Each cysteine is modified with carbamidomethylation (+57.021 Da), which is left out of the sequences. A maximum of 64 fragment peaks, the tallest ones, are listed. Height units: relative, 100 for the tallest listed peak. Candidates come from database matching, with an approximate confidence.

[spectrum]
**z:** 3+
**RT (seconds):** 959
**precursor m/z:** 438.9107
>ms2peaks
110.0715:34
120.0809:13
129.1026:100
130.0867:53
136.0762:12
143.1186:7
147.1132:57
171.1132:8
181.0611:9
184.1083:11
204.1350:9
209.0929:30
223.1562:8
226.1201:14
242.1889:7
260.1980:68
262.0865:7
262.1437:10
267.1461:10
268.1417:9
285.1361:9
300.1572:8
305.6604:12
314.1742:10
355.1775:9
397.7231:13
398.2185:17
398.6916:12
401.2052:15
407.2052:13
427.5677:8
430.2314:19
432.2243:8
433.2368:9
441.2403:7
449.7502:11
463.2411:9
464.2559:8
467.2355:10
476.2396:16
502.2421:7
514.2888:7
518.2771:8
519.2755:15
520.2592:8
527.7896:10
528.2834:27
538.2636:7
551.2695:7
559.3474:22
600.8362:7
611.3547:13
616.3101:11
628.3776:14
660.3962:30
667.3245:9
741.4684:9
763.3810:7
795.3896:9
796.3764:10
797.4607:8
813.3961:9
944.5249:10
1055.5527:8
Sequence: NKQFHTGIEIK (high)
Mods: none | Calculated mass: 1313.7092 Da | Intensity explained: 61% | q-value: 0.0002 | Species: Homo sapiens | Precursor neutral mass: 1313.710 Da
Fragment ions:
m/z 129.1026: y(1)-H2O
m/z 260.1980: y(2)
m/z 147.1132: y(1)
m/z 130.0867: y(1)-NH3
m/z 110.0715: Imm-H
m/z 660.3962: y(6)
m/z 528.2834: y(9)-NH3++
m/z 559.3474: y(5)
m/z 401.2052: int TGIE
m/z 226.1201: b(2)-NH3
m/z 120.0809: Imm-F
m/z 407.2052: b(7)++
m/z 398.6916: b(7)-NH3++
m/z 796.3764: b(7)-NH3
m/z 527.7896: y(9)-H2O++
m/z 944.5249: y(8)
m/z 813.3961: b(7)
m/z 433.2368: p-NH3+++
m/z 795.3896: b(7)-H2O
m/z 285.1361: int FH
m/z 300.1572: int GIE
m/z 1055.5527: y(9)-NH3
m/z 464.2559: y(8)-NH3++
m/z 797.4607: y(7)
m/z 171.1132: int GI
m/z 518.2771: b(4)
m/z 600.8362: y(10)++
m/z 242.1889: y(2)-H2O
m/z 143.1186: int GI-CO

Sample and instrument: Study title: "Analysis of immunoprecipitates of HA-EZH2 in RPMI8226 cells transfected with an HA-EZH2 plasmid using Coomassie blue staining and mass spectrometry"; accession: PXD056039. Source species: Homo sapiens. Enzymatic digestion was performed using trypsin. Spectra were acquired by HCD fragmentation; the instrument was LTQ Orbitrap.